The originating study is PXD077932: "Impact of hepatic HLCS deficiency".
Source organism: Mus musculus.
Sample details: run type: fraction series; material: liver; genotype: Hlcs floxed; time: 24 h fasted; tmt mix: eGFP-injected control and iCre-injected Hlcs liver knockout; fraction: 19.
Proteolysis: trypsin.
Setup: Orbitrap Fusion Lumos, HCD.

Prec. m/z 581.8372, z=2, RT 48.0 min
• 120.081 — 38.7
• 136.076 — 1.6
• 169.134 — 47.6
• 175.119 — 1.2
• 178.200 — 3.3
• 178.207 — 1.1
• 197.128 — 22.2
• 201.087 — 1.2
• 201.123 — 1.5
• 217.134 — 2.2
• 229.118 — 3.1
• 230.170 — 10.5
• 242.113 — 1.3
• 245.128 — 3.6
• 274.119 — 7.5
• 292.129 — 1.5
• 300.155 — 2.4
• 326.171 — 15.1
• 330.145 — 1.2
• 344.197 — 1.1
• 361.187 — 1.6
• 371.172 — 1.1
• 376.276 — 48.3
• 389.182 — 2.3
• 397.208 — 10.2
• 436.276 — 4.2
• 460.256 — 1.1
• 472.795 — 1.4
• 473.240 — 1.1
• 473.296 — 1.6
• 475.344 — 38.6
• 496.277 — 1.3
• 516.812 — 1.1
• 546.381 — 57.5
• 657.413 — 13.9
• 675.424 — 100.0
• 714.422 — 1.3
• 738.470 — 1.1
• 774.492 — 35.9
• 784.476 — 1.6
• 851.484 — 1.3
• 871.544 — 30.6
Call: GSFPVEAVK[TMT6plex] (0.99)
PTMs: a TMT 6/10/11-plex tag on K9 | Molecular formula: C51[13C]4H88N11[15N]O15 | Calculated monoisotopic mass: 1161.6597 Da | Mass error: +0.2 ppm | Intensity explained: 96% | Bonds covered: 6 of 8 | Source protein: Pyruvate kinase PKLR (Pklr, P53657) | Order taken from the database: G1-F3
Peaks accounted for: 120.08 [F immonium] | 169.13 [int(PV-CO)] | 197.13 [int(PV)] | 201.09 [int(EA)] | 201.12 [int(VE-CO)] | 217.13 [int(FP-CO)] | 229.12 [int(VE)] | 230.17 [cleaved tag] | 245.13 [int(FP)] | 274.12 [b3-H2O] | 292.13 [b3] | 300.16 [int(VEA)] | 326.17 [int(PVE)] | 344.20 [int(FPV)] | 361.19 [a4] | 371.17 [b4-H2O] | 376.28 [y1] | 389.18 [b4] | 397.21 [int(PVEA)] | 436.28 [y6²⁺] | 473.24 [int(FPVE)] | 475.34 [y2] | 496.28 [int(PVEAV)] | 546.38 [y3] | 657.41 [y4-H2O] | 675.42 [y4] | 774.49 [y5] | 871.54 [y6]